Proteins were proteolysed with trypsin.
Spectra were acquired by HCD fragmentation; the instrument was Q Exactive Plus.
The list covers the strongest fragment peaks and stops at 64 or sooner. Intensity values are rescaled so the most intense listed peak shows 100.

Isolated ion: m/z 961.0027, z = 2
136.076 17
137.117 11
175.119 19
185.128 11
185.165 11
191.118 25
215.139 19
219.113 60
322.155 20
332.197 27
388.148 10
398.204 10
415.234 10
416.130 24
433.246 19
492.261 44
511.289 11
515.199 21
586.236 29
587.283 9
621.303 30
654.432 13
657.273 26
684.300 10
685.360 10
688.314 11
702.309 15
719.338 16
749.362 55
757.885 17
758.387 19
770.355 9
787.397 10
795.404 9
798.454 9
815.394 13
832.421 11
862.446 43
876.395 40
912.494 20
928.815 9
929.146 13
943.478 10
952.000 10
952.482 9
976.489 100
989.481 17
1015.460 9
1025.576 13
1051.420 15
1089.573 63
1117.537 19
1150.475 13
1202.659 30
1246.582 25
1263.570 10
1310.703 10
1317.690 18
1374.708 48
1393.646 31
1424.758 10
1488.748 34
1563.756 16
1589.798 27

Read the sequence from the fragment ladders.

The uncharged mass of the precursor at m/z 961.0027 (2+) is 1919.991 Da.

y ladder from the C-terminus, baseline water + proton = 19.018:
y1 175.119: +156.101 = R
y2 322.155: +147.036 = M(+15.99)
y4 492.261: +170.106 = possibly A + V, or G + L/I
y5 621.303: +129.042 = E
y6 749.362: +128.059 = Q
y7 862.446: +113.084 = L/I
y8 976.489: +114.043 = N
y9 1089.573: +113.084 = L/I
y10 1202.659: +113.086 = L/I
y11 1317.690: +115.031 = D
y12 1374.708: +57.018 = G
y13 1488.748: +114.040 = N
y14 1589.798: +101.050 = T
The gap from the last y ion to the whole peptide (MH+) is 331.20, which corresponds to a gap (residues unknown)

b ions: N-terminus first, starting mass one proton (1.007):
b2 219.113: +218.106 = possibly A + F
b3 332.197: +113.084 = L/I
b4 433.246: +101.049 = T
b ion 719.338: +286.092 = a gap (residues unknown)
b ion 832.421: +113.083 = L/I

Together the steps give [218.106]LTNGDLLNLQE[170.106]M[Oxidation]R, with each open stretch written as its mass. Each L may be isoleucine.

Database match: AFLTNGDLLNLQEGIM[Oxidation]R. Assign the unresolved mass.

218.106 Da is AF, whose residues add up to 218.106.
170.106 Da is GI, whose residues add up to 170.106.
Peptide mass: 1919.977 Da (calculated).

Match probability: 0.99
Assigned peaks: y1 175.119 | a2 191.118 | int(LT) 215.139 | b2 219.113 | y2 322.155 | b3 332.197 | int(TNGD) 388.148 | b4-H2O 415.234 | b4 433.246 | y4 492.261 | b6-NH3 587.283 | y5 621.303 | y6-CH4SO 685.360 | b7-NH3 702.309 | b7 719.338 | y6 749.362 | y14++ 795.404 | y7-CH4SO 798.454 | b8-NH3 815.394 | b8 832.421 | y7 862.446 | y8-CH4SO 912.494 | precursor-H2O++ 952.000 | precursor-NH3++ 952.482 | y8 976.489 | y9-CH4SO 1025.576 | y9 1089.573 | y10 1202.659 | y12-CH4SO 1310.703 | y11 1317.690 | y12 1374.708 | y13-CH4SO 1424.758 | y13 1488.748 | y14 1589.798